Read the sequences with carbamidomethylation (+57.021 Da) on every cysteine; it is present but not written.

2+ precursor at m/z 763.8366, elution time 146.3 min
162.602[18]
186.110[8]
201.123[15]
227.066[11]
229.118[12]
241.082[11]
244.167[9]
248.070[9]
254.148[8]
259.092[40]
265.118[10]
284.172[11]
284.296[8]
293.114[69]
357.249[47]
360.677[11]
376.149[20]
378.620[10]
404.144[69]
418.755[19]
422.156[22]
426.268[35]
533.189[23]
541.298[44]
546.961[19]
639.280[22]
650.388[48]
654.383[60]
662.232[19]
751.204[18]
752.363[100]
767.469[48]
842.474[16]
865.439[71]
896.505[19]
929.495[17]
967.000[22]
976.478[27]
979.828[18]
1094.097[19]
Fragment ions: 357.25 (y3 +PIK), 639.28 (y5 +DS(ph)), 752.36 (y6 +L), 865.44 (y7 +I), 241.08 (b2 +(pyro)-QE), 404.14 (b3 +Y), 533.19 (b4 +E), 662.23 (b5 +E), 426.27 (y4-H3PO4), 541.30 (y5-H3PO4), 654.38 (y6-H3PO4), 767.47 (y7-H3PO4), 896.51 (y8-H3PO4), 976.48 (y8-H2O), 376.15 (a3), 201.12 (internal-LD-CO), 229.12 (internal-LD), 259.09 (internal-EE), 265.12 (internal-EY-CO), 293.11 (internal-EY), 422.16 (internal-EYE)
Likeliest peptide: (pyro)-QEYEEILDS(ph)PIK
How sure: confident
Alternatives: none
Modified residues: cyclisation to pyroglutamate on the N-terminus and phosphorylation on S9; Precursor mass error: -0.2 ppm; Bond coverage: 7 of 11; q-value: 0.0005; Neutral mass: 1525.659 Da

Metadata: Organism(s): Carassius carassius. Conditions of this sample: material: brain; extract: phosphopeptides (TiO2 enrichment). Digestion was done with trypsin. The measurements were made on Q Exactive.